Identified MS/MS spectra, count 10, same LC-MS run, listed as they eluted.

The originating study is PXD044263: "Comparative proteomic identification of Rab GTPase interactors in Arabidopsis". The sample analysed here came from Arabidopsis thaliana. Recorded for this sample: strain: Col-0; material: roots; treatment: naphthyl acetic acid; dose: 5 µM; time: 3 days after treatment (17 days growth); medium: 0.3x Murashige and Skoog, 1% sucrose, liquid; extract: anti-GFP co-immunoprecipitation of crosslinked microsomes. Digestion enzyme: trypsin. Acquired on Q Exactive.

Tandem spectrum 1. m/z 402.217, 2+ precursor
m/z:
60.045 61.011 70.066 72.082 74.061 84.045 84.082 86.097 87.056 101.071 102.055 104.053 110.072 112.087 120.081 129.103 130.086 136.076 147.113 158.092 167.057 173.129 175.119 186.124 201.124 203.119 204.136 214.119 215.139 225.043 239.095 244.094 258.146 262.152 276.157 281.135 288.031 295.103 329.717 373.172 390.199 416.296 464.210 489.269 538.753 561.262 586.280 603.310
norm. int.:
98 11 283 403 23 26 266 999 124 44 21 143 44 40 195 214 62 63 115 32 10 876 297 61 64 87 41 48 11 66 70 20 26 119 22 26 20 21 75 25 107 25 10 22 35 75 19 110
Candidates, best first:
1. SLNVNEK (confidence 0.99)
Calculated mass: 802.4185 Da
Interpreted peaks: 60.045 (a1), 72.082 (imm(V)), 84.045 (imm(E-H2O)), 84.082 (imm(K-NH3)), 86.097 (imm(L/I)), 87.056 (imm(N)), 102.055 (imm(E)), 129.103 (y1-H2O), 130.086 (y1-NH3), 147.113 (y1), 173.129 (a2), 186.124 (internal NV-CO), 201.124 (b2), 214.119 (internal NV), 244.094 (internal NE), 258.146 (y2-H2O), 276.157 (y2), 373.172 (y3-NH3), 390.199 (y3), 489.269 (y4), 586.280 (y5-NH3), 603.310 (y5)

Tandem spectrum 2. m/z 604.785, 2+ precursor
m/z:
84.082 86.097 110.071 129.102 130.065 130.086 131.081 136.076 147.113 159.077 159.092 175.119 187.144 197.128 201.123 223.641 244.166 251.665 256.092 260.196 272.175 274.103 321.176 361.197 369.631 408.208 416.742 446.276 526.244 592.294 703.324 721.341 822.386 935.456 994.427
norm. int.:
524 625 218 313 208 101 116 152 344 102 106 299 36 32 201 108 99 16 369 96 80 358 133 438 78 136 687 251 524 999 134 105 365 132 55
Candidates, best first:
1. ASDLTEPSSSSK (confidence 0.99)
Calculated mass: 1207.5568 Da
Interpreted peaks: 84.082 (imm(K-NH3)), 86.097 (imm(L/I)), 129.102 (y1-H2O), 130.086 (y1-NH3), 131.081 (a2), 147.113 (y1), 159.077 (b2), 256.092 (b3-H2O), 274.103 (b3), 321.176 (y3), 408.208 (y4), 592.294 (y6), 703.324 (y7-H2O), 721.341 (y7), 822.386 (y8)

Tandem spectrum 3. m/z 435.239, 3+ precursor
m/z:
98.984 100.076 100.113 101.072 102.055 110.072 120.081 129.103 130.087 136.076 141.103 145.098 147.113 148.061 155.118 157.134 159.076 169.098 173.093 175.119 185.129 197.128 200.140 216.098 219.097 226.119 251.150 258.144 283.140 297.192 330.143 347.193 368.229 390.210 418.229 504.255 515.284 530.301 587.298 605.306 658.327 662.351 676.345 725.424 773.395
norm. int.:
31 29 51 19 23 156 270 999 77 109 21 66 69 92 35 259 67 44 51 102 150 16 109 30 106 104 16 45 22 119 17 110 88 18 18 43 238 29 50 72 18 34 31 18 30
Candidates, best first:
1. IATGGNKFPAKAE (confidence 0.99)
Calculated mass: 1302.6932 Da
Interpreted peaks: 102.055 (imm(E)), 120.081 (imm(F)), 148.061 (y1), 157.134 (a2), 185.129 (b2), 216.098 (internal TGG), 219.097 (y2), 258.144 (y5++), 297.192 (internal PAK), 330.143 (internal TGGN), 347.193 (y3), 368.229 (internal PAKA), 418.229 (y4), 515.284 (y5), 587.298 (y12-NH3++), 662.351 (y6)

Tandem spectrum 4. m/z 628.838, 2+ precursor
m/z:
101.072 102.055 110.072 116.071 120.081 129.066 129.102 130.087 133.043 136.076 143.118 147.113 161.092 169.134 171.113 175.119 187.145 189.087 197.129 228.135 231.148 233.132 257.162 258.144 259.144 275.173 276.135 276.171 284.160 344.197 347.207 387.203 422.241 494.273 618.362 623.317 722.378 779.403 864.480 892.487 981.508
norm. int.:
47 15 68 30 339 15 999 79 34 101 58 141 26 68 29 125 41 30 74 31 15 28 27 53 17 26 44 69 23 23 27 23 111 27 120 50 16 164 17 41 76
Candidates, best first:
1. FKAEYPVFQK (confidence 0.99)
Calculated mass: 1255.6601 Da
Interpreted peaks: 101.072 (imm(Q)), 102.055 (imm(E)), 120.081 (imm(F)), 129.102 (y1-H2O), 130.087 (y1-NH3), 136.076 (imm(Y)), 147.113 (y1), 257.162 (y2-H2O), 258.144 (y2-NH3), 259.144 (b2-NH3), 275.173 (y2), 276.171 (b2), 344.197 (internal PVF), 347.207 (b3), 422.241 (y3), 618.362 (y5), 981.508 (y8)

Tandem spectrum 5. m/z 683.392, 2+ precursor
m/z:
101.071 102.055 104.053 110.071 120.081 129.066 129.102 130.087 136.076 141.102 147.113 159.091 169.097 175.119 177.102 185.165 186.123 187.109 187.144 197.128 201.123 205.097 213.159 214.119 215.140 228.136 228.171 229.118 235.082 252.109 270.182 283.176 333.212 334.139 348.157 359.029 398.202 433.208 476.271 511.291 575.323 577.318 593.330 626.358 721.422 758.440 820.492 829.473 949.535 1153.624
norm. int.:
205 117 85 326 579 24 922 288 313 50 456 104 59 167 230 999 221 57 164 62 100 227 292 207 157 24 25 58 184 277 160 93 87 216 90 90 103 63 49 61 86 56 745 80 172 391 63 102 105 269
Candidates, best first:
1. IVGFEVKPYSVK (confidence 0.99)
Calculated mass: 1364.7704 Da
Interpreted peaks: 102.055 (imm(E)), 120.081 (imm(F)), 129.102 (y1-H2O), 130.087 (y1-NH3), 136.076 (imm(Y)), 147.113 (y1), 169.097 (internal SV-H2O), 177.102 (internal GF-CO), 185.165 (a2), 187.109 (internal SV), 201.123 (internal EV-CO), 205.097 (internal GF), 213.159 (b2), 228.171 (y2-H2O), 229.118 (internal EV), 270.182 (b3), 333.212 (y3), 334.139 (internal GFE), 348.157 (internal PYS), 433.208 (internal VGFE), 575.323 (y5-H2O), 577.318 (y10++), 593.330 (y5), 721.422 (y6), 820.492 (y7), 949.535 (y8), 1153.624 (y10)

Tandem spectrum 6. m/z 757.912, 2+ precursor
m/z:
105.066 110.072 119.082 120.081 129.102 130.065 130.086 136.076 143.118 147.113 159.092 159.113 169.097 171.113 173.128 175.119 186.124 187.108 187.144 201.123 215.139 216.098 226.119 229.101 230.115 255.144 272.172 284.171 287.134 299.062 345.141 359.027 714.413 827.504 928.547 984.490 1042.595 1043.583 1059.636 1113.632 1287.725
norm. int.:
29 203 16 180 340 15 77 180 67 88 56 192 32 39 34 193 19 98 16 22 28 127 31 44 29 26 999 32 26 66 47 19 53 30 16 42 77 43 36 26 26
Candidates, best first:
1. SVSQANTITIIDPR (confidence 0.99)
Calculated mass: 1513.8100 Da
Interpreted peaks: 159.113 (a2), 169.097 (b2-H2O), 175.119 (y1), 187.108 (b2), 187.144 (internal TI-CO), 215.139 (internal TI), 216.098 (internal SQ), 255.144 (y2-NH3), 272.172 (y2), 287.134 (internal SQA), 714.413 (y6), 827.504 (y7), 928.547 (y8), 1042.595 (y9), 1113.632 (y10)

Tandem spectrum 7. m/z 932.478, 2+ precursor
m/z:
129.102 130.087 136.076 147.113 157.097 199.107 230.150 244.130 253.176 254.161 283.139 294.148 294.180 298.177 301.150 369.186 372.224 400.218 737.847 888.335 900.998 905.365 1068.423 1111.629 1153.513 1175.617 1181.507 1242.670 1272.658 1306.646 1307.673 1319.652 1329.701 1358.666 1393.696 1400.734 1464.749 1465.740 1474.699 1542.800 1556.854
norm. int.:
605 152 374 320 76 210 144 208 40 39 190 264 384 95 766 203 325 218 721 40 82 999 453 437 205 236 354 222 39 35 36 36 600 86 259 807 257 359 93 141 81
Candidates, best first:
1. SGVGVASMGVMRPELVM[+15.9949]K (confidence 0.99)
Calculated mass: 1862.9416 Da
Interpreted peaks: 129.102 (y1-H2O), 130.087 (y1-NH3), 147.113 (y1), 230.150 (y2-CH4SO), 244.130 (b3), 283.139 (b4-H2O), 294.148 (y2), 301.150 (b4), 372.224 (a5), 400.218 (b5), 1111.629 (y10-CH4SO), 1175.617 (y10), 1242.670 (y11-CH4SO), 1306.646 (y11), 1329.701 (y12-CH4SO), 1358.666 (b14), 1393.696 (y12), 1400.734 (y13-CH4SO), 1464.749 (y13), 1465.740 (y13 iso1)

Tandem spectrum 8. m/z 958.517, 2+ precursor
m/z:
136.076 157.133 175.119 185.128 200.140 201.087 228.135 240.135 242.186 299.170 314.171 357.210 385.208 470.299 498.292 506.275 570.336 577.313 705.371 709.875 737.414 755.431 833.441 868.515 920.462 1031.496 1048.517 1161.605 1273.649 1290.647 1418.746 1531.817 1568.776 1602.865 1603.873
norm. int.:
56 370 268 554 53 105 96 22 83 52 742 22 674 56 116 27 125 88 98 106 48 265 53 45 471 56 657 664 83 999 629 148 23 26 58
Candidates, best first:
1. ALEALKEIQSQQATVMR (confidence 0.99)
Calculated mass: 1915.0197 Da
Interpreted peaks: 157.133 (a2), 175.119 (y1), 185.128 (b2), 201.087 (internal EA), 242.186 (internal LK), 314.171 (b3), 357.210 (a4), 385.208 (b4), 470.299 (a5), 498.292 (b5), 506.275 (y4), 577.313 (y5), 705.371 (y6), 709.875 (y12++), 737.414 (b7-H2O), 755.431 (b7), 868.515 (b8), 920.462 (y8), 1031.496 (y9-NH3), 1048.517 (y9), 1161.605 (y10), 1290.647 (y11), 1418.746 (y12), 1531.817 (y13), 1602.865 (y14)

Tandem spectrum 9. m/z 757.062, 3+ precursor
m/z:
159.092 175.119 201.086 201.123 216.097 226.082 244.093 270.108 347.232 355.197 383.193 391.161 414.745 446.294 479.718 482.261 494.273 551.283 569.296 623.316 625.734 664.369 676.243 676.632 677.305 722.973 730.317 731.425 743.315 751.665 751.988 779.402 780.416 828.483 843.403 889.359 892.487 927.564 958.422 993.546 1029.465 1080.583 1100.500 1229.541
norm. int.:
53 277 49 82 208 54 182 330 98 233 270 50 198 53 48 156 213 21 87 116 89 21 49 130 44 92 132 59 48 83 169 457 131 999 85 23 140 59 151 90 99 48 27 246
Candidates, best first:
1. DGKWNEIDAAELVPGDIVSIK (confidence 0.99)
Calculated mass: 2268.1638 Da
Interpreted peaks: 159.092 (imm(W)), 270.108 (internal PGD), 347.232 (y3), 383.193 (internal PGDI), 414.745 (y8++), 446.294 (y4), 479.718 (b8++), 482.261 (internal PGDIV), 569.296 (internal PGDIVS), 730.317 (b6), 731.425 (y7), 828.483 (y8), 843.403 (b7), 927.564 (y9), 958.422 (b8), 1029.465 (b9), 1100.500 (b10), 1229.541 (b11)

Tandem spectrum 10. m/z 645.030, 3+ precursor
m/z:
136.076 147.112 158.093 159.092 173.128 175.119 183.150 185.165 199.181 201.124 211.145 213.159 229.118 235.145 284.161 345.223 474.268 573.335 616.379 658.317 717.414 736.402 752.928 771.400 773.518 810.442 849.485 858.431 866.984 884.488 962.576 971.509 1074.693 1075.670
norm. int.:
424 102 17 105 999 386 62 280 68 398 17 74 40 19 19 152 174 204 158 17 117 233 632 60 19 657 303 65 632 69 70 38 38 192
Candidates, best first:
1. SLIDASDRLILYVEVAR (confidence 0.99)
Calculated mass: 1932.0680 Da
Interpreted peaks: 136.076 (imm(Y)), 158.093 (y1-NH3), 173.128 (a2), 175.119 (y1), 201.124 (b2), 229.118 (internal ID), 345.223 (y3), 474.268 (y4), 573.335 (y5), 616.379 (y10++), 717.414 (y12++), 736.402 (y6), 752.928 (y13++), 810.442 (y14++), 849.485 (y7), 858.431 (b8), 866.984 (y15++), 962.576 (y8), 971.509 (b9)